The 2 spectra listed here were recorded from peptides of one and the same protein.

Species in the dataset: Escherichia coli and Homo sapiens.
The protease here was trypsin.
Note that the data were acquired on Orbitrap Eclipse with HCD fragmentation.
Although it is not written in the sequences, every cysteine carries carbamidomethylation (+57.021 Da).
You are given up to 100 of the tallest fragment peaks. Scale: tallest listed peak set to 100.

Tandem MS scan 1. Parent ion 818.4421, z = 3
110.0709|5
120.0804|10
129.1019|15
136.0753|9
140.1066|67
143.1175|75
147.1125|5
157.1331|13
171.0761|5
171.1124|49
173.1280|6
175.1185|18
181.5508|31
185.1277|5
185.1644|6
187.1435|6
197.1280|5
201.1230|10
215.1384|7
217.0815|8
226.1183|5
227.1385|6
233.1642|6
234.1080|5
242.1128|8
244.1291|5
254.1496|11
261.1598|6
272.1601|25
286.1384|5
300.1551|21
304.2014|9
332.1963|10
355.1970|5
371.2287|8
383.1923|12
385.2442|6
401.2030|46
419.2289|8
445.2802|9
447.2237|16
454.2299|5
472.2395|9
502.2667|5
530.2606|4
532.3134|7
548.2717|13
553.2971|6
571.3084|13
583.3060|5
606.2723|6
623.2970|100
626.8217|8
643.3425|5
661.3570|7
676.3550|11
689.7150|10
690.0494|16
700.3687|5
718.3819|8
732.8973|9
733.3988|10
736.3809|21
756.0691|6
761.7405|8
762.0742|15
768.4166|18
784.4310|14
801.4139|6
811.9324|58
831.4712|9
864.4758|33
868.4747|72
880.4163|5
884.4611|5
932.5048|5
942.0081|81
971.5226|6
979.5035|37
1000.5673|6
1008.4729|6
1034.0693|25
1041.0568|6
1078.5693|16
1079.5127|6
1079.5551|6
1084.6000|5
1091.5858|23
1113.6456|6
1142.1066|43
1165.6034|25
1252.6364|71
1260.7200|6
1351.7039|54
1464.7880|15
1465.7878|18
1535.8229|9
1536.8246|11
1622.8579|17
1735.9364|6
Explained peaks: 175.1185 is y1, 623.2970 is y5, 736.3809 is y6, 864.4758 is y7, 979.5035 is y8, 1078.5693 is y9, 1165.6034 is y10, 583.3060 is y10^2, 1252.6364 is y11, 626.8217 is y11^2, 1351.7039 is y12, 676.3550 is y12^2, 1464.7880 is y13, 732.8973 is y13^2, 1535.8229 is y14, 768.4166 is y14^2, 1622.8579 is y15, 811.9324 is y15^2, 1735.9364 is y16, 868.4747 is y16^2, 942.0081 is y17^2, 1034.0693 is y18^2, 1091.5858 is y19^2, 1142.1066 is y20^2, 761.7405 is y20^3, 171.1124 is b2, 272.1601 is b3, 571.3084 is b5, 718.3819 is b6, 606.2723 is y5-17, 254.1496 is b3-18, 553.2971 is b5-18, 700.3687 is b6-18, 971.5226 is b9-18, 1084.6000 is b10-18, 143.1175 is a2, 157.1331 is AI-28 internal, 173.1280 is VT-28 internal, 185.1277 is AI internal, 201.1230 is VT internal, 217.0815 is TD internal, 233.1642 is FL-28 internal, 244.1291 is DK internal, 261.1598 is FL internal, 300.1551 is DK[Propionyl] internal, 304.2014 is K[Propionyl]F-28 internal, 332.1963 is K[Propionyl]F internal, 371.2287 is SAIV internal, 383.1923 is TDK[Propionyl]-18 internal, 385.2442 is LSAI internal, 401.2030 is TDK[Propionyl] internal, 419.2289 is FLSA internal, 445.2802 is K[Propionyl]FL internal, 447.2237 is DK[Propionyl]F internal, 532.3134 is K[Propionyl]FLS internal, 548.2717 is TDK[Propionyl]F internal, 120.0804 is imm(F), 136.0753 is imm(Y), 733.3988 is y13^2 M+1, 762.0742 is y20^3 M+1, 1465.7878 is y13 M+1, 1536.8246 is y14 M+1
Sequences that fit:
1) AVTDK[Propionyl]FLSAIVSSVDKIPYGMR - fairly high

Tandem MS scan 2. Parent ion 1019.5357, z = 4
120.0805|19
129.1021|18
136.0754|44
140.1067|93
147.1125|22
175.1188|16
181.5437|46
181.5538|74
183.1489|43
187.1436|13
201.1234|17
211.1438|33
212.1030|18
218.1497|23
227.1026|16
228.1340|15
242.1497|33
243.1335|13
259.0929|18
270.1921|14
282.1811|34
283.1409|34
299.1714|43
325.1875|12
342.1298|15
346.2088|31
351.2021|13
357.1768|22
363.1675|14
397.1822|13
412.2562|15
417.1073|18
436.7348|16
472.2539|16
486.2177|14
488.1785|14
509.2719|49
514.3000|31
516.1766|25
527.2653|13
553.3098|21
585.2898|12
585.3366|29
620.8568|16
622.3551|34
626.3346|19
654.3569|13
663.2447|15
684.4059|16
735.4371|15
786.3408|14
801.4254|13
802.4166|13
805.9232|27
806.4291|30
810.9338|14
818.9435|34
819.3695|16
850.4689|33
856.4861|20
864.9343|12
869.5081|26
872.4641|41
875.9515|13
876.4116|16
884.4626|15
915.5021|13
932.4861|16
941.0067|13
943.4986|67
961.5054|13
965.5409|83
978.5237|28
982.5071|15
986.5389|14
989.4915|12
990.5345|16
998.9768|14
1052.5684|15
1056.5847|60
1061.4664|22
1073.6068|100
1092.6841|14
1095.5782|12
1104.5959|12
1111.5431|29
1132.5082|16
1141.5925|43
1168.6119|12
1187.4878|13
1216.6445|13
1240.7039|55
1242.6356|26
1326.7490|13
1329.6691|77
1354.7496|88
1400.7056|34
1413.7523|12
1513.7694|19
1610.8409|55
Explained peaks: 147.1125 is y1, 218.1497 is y2, 346.2088 is y3, 509.2719 is y4, 622.3551 is y5, 735.4371 is y6, 850.4689 is y7, 978.5237 is y8, 1141.5925 is y9, 1242.6356 is y10, 1329.6691 is y11, 1400.7056 is y12, 1610.8409 is y14, 805.9232 is y14^2, 270.1921 is b2, 553.3098 is b5, 654.3569 is b6, 801.4254 is b7, 872.4641 is b8, 436.7348 is b8^2, 943.4986 is b9, 472.2539 is b9^2, 1056.5847 is b10, 1240.7039 is b11, 620.8568 is b11^2, 1354.7496 is b12, 818.9435 is b15^2, 884.4626 is b16^2, 941.0067 is b17^2, 990.5345 is b18^2, 129.1021 is y1-18, 201.1234 is y2-17, 961.5054 is y8-17, 982.5071 is y17-18^2, 175.1188 is b3-18^2, 875.9515 is b16-17^2, 932.4861 is b17-17^2, 915.5021 is a9, 1326.7490 is a12, 183.1489 is IP-28 internal, 211.1438 is IP internal, 212.1030 is NP internal, 227.1026 is EP internal, 228.1340 is NL internal, 243.1335 is LE internal, 259.0929 is EE internal, 282.1811 is IPA internal, 283.1409 is PNA internal, 299.1714 is K[Propionyl]N internal, 357.1768 is NLE internal, 363.1675 is YQA internal, 397.1822 is NPNA internal, 412.2562 is LK[Propionyl]N internal, 486.2177 is NLEE internal, 527.2653 is PNAML internal, 626.3346 is PNAMLV internal, 120.0805 is imm(F), 136.0754 is imm(Y), 806.4291 is y14^2 M+1
Sequences that fit:
1) RIPADTFAALK[Propionyl]NPNAMLVNLEEPLASTYQDILYQAK - fairly high

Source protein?
Ras GTPase-activating-like protein IQGAP1 (IQGAP1, P46940, Homo sapiens).